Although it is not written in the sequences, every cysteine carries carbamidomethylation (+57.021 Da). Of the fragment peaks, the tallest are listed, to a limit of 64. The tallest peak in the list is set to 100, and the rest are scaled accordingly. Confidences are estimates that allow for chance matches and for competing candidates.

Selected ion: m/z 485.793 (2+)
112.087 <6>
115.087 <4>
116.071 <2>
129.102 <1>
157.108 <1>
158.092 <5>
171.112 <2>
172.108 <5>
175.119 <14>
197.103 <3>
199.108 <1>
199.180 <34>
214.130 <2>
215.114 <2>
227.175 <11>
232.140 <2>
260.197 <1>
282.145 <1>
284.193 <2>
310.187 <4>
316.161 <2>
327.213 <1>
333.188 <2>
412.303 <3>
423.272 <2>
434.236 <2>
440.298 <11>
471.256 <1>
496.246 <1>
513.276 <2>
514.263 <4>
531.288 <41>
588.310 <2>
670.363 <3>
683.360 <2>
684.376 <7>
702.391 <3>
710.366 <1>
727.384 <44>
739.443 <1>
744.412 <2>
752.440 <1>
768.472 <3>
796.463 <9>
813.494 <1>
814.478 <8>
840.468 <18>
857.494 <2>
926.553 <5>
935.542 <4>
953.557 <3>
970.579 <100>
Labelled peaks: precursor (970.579), y(7)-NH3 (727.384), y(5) (531.288), a(2) (199.180), y(8)-NH3 (840.468), y(1) (175.119), b(4) (440.298), b(2) (227.175), b(8) (796.463), imm R-NH3 (112.087), y(1)-NH3 (158.092), y(5)-NH3 (514.263), a(8) (768.472), a(4) (412.303), y(6)-NH3 (670.363), b(4)-NH3 (423.272), y(2)-H2O (214.130), y(2) (232.140), y(7) (744.412), y(2)-NH3 (215.114), b(3) (284.193), y(5)-H2O (513.276), int LG (171.112), y(3) (333.188), y(4) (434.236), y(3)-NH3 (316.161), y(8) (857.494), y(1)-H2O (157.108), int LGR (327.213), int PT (199.108), b(7) (739.443)
Interpretation: LLGRPTTGR, probability 99%
Modified residues: none; Formula: C41H75N15O12; Monoisotopic mass: 969.5720 Da; Bonds covered: 8 of 8; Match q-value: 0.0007; Protein: Phycobiliprotein ApcE (apcE, P28035); Protein positions: 615-623; Protein's organism: Synechococcus sp.; Measured neutral mass: 969.571 Da; Order not fixed by the main ion series: none

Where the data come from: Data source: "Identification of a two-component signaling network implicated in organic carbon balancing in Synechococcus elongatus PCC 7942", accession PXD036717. Sample species: Synechococcus elongatus PCC 7942 = FACHB-805. Experimental condition: strain: PCC 7942; material: cells; genotype: sucrose export strain (CscB-SPS); extract: streptavidin-enriched biotinylated proteins; comparison: ManS-APEX2 bait versus parent strain without fusion. Enzymatic digestion was performed using trypsin. Analysis was carried out on Q Exactive. Fragment peaks have been charge-reduced to 1+ wherever their charge could be determined.